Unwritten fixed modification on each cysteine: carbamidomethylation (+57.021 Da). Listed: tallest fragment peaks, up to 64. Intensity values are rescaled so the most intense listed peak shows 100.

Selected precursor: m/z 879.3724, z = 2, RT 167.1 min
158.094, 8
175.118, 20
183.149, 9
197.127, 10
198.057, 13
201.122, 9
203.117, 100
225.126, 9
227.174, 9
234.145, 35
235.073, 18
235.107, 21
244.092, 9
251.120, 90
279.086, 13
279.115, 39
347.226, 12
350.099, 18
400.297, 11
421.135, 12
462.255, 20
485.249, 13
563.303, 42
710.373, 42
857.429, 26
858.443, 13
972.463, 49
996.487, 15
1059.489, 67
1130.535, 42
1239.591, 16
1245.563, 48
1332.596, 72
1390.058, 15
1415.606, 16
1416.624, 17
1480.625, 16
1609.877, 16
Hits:
  FMM(+15.99)SDASDFFTDLSK	very strong
Modifications: oxidation on M3 | Monoisotopic mass: 1756.7324 Da | Precursor error: -1.2 ppm | Matched intensity: 63% | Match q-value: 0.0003 | Residues the ladder does not order: F1-M2, S14-K15
Assignments:
158.094, 8 none
175.118, 20 none
183.149, 9 none
197.127, 10 none
198.057, 13 none
201.122, 9 int(LS)
203.117, 100 none
225.126, 9 none
227.174, 9 none
234.145, 35 y2
235.073, 18 int(M(+15.99)S)
235.107, 21 none
244.092, 9 none
251.120, 90 a2
279.086, 13 none
279.115, 39 b2
347.226, 12 y3
350.099, 18 int(M(+15.99)SD)
400.297, 11 none
421.135, 12 int(M(+15.99)SDA)
462.255, 20 y4
485.249, 13 none
563.303, 42 y5
710.373, 42 y6
857.429, 26 y7
858.443, 13 none
972.463, 49 y8
996.487, 15 none
1059.489, 67 y9
1130.535, 42 y10
1239.591, 16 none
1245.563, 48 y11
1332.596, 72 y12
1390.058, 15 none
1415.606, 16 none
1416.624, 17 none
1480.625, 16 none
1609.877, 16 none

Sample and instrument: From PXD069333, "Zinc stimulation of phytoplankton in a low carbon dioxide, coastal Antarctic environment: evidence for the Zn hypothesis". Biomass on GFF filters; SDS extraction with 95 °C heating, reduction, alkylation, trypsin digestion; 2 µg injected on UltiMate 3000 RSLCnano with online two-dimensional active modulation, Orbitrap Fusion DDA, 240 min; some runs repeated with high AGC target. Proteins were digested with trypsin. Spectra were acquired on Orbitrap Fusion.